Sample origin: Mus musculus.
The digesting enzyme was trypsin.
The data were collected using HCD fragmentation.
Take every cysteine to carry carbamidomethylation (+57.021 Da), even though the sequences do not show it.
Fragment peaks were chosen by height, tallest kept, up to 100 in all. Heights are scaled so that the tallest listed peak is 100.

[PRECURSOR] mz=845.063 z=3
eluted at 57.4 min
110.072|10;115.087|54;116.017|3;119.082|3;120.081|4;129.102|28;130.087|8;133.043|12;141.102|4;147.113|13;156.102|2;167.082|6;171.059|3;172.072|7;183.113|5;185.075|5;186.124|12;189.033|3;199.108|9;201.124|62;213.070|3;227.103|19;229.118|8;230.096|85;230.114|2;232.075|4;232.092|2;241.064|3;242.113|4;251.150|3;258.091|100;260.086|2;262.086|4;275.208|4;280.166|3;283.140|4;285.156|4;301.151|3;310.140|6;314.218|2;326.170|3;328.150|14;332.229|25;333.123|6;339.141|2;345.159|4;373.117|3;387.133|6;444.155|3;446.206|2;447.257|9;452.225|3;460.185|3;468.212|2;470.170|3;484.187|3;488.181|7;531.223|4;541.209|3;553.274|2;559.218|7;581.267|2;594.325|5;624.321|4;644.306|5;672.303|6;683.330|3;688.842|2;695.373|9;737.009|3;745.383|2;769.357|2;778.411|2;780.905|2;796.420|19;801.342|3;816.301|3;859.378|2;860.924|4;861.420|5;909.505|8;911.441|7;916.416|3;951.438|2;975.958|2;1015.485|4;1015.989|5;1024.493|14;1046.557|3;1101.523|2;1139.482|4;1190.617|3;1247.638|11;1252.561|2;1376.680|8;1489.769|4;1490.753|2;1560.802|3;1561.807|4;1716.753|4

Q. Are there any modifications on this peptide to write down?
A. No, there is none to report.

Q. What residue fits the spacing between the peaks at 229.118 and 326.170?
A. For a gap of 97.052, the match is proline (P), with residue mass 97.053.

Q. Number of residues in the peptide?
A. It has 23 residues.

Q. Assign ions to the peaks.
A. y1 +K 147.113, y2 +K 275.208, y3 +G 332.229, y4 +D 447.257, y5 +F 594.325, y6 +T 695.373, y7 +T 796.420, y8 +I 909.505, y9 +H 1046.557, y11 +GS 1190.617, y12 +G 1247.638, y12^2 624.321, y13 +E 1376.680, y13^2 688.842, y14 +L 1489.769, y14^2 745.383, y15 +A 1560.802, y15^2 780.905, y16^2 +C 860.924, y17^2 +T 911.441, y18^2 +E 975.958, y19^2 +P 1024.493, b2 +DL 229.118, b3 +P 326.170, y1-18 129.102, y1-17 130.087, y3-18 314.218, y7-18 778.411, y19-18^2 1015.485, b10-18 1139.482, a2 201.124, internal DGK 301.151, internal PET-18 310.140, internal PET 328.150, internal TCA 333.123, internal GGSH 339.141, internal CAL 345.159, internal CPE 387.133, internal TCAL 446.206, internal PCPE 484.187, internal CPET 488.181, internal PETCA 559.218, internal PETCAL 672.303, H immonium 110.072, F immonium 120.081, C(cam) immonium 133.043, y16^2 M+1 861.420, y19-18^2 M+1 1015.989, y15 M+1 1561.807

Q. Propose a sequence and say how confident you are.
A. DLPCPETCALEGGSHITTFDGKK
Confidence in the match: 0.99

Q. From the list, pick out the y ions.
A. y1, y2, y3, y4, y5, y6, y7, y8, y9, y11, y12, y13, y14, y15, y16, y17, y18 and y19.